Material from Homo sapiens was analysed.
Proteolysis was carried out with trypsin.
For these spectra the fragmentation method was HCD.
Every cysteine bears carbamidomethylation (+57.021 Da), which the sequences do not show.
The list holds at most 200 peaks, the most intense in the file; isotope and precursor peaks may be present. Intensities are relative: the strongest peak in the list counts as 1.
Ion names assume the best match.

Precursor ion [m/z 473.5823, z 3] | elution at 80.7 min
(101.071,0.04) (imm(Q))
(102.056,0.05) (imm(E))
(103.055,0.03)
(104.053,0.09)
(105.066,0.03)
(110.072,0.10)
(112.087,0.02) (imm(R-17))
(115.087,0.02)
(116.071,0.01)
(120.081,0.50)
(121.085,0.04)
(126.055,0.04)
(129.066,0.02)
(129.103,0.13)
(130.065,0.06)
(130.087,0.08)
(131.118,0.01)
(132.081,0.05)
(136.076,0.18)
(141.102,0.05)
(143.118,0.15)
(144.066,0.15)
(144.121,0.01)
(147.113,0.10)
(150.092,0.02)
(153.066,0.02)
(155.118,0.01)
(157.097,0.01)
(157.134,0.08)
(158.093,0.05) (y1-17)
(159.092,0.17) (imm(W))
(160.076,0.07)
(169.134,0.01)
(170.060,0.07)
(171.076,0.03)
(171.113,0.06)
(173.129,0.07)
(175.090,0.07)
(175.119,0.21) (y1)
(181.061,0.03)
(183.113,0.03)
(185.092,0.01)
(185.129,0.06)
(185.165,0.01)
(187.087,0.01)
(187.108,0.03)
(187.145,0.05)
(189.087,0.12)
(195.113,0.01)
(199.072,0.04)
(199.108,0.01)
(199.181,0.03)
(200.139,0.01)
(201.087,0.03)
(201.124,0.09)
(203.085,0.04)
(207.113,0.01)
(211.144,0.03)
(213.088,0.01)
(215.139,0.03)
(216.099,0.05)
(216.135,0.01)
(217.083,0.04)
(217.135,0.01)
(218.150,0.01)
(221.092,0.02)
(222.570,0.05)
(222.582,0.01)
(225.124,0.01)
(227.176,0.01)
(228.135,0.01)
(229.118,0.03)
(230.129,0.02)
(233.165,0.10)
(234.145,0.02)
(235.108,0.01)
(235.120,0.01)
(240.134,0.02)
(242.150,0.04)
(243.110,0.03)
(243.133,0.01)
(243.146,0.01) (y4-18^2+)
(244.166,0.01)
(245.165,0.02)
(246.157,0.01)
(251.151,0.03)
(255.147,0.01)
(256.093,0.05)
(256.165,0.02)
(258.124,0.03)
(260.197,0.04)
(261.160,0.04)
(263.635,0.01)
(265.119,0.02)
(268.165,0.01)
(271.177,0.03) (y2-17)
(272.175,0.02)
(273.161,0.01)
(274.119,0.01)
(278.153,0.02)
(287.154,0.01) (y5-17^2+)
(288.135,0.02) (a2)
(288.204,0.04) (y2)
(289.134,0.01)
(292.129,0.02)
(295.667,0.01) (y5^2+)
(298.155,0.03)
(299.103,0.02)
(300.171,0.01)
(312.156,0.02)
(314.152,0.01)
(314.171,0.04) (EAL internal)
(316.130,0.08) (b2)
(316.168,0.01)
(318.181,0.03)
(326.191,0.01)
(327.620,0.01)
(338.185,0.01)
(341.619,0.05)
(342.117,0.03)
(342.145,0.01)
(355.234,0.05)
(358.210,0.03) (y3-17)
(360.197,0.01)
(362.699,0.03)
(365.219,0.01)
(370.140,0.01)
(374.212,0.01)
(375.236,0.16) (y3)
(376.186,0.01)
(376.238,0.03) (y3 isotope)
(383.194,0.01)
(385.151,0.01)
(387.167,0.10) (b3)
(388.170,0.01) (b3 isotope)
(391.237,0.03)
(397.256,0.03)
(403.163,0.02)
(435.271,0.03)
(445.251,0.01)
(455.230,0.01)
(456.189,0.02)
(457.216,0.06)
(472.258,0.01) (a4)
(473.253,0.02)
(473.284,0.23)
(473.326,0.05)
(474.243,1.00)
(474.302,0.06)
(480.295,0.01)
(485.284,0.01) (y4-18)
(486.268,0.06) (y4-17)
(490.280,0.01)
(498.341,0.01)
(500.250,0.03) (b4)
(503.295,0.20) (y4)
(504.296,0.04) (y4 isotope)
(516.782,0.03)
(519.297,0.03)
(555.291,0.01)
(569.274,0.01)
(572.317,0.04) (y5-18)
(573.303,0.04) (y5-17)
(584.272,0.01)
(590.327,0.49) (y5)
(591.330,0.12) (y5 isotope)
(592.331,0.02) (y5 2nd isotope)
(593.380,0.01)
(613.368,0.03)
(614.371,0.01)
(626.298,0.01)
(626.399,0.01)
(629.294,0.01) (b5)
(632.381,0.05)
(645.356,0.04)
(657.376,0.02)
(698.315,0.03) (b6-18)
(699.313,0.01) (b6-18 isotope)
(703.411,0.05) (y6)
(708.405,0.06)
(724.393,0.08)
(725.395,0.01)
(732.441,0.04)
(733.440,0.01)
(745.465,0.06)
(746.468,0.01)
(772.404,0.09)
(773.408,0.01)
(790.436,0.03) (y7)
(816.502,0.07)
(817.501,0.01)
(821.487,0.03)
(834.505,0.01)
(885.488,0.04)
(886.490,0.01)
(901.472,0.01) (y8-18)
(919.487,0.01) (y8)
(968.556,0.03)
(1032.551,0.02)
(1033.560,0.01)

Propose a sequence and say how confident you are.
WEALESLSQSLR 99%